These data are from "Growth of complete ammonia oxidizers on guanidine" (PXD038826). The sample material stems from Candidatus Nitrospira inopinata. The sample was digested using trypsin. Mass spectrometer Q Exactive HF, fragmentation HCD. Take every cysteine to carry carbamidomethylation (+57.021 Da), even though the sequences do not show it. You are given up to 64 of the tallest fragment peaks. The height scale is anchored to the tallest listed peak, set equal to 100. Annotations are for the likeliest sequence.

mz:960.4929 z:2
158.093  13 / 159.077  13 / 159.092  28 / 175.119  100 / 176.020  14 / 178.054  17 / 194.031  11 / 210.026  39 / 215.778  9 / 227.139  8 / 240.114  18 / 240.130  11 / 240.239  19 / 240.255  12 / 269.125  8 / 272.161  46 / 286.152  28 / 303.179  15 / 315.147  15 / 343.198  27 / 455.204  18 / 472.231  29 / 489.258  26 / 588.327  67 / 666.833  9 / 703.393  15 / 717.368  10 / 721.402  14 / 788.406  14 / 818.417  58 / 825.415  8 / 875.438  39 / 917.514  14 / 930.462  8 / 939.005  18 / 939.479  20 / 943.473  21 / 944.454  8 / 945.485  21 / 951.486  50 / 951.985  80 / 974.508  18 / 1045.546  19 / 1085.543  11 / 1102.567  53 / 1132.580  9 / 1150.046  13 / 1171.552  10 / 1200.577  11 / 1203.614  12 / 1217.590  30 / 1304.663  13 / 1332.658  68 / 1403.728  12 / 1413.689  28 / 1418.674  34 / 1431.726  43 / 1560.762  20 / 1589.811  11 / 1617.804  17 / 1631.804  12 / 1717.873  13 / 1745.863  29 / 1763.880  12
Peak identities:
175.12	y1
303.18	y2
489.26	y3
588.33	y4
717.37	y5
788.41	y6
875.44	y7
974.51	y8
1102.57	y9
1217.59	y10
159.08	b2
272.16	b3
343.20	b4
703.39	b7
818.42	b8
1045.55	b10
1132.58	b11
1203.61	b12
1332.66	b13
666.83	b13++
1431.73	b14
1617.80	b15
1745.86	b16
158.09	y1-NH3
286.15	y2-NH3
472.23	y3-NH3
1085.54	y9-NH3
1200.58	y10-NH3
1560.76	y13-NH3
1631.80	y14-NH3
1304.66	a13
1403.73	a14
1589.81	a15
1717.87	a16
951.49	prec-H2O++
951.99	prec-NH3++
315.15	internal WQ
159.09	Imm-W
Top candidate: SALAFGRDQVSAEVWQR
Chance of being right: 99%
Modifications: none
Chemical formula: C84H130N26O26
Precursor error: +3.3 ppm
Share of listed intensity explained: 72%
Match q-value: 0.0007
Species: Candidatus Nitrospira
Precursor neutral mass: 1918.971 Da
Residues whose order the peaks leave open: S1-A2, F5-R7